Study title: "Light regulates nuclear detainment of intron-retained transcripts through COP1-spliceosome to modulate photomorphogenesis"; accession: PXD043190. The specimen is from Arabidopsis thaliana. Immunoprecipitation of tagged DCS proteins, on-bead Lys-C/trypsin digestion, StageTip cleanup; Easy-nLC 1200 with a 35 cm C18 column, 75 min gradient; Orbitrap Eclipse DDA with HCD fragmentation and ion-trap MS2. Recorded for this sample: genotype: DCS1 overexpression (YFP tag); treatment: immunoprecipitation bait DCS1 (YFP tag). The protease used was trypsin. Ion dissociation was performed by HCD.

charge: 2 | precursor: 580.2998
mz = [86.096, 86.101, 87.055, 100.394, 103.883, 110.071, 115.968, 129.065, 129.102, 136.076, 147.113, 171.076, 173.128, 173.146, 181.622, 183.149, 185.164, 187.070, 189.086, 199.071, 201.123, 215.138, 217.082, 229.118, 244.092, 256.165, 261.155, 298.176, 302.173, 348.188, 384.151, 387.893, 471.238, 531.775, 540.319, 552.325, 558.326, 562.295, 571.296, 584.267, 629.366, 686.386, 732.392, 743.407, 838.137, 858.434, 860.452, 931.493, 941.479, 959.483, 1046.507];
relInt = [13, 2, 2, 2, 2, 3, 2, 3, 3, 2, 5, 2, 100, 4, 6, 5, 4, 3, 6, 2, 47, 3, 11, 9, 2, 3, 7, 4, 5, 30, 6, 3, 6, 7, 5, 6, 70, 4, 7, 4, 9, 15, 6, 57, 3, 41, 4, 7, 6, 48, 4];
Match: SLTDGGAPISGGK
Estimated probability: 0.99
Other possibilities: none
Mods: none | Precursor mass error: -2.6 ppm | Bond coverage: 9 of 12 | Order not fixed by the main ion series: S1-L2, P8-I9
Fragment annotation:
147.11	y1
261.16	y3
348.19	y4
558.33	y6
629.37	y7
686.39	y8
743.41	y9
858.43	y10
959.48	y11
201.12	b2
302.17	b3
129.10	y1-18
540.32	y6-18
941.48	y11-18
471.24	y11-18^2+
584.27	b7-18
173.13	a2
571.30	parent-18^2+
129.07	internal GA
189.09	internal TD-28
199.07	internal TD-18
215.14	internal LT
217.08	internal TD
298.18	internal PIS
86.10	Imm-L/I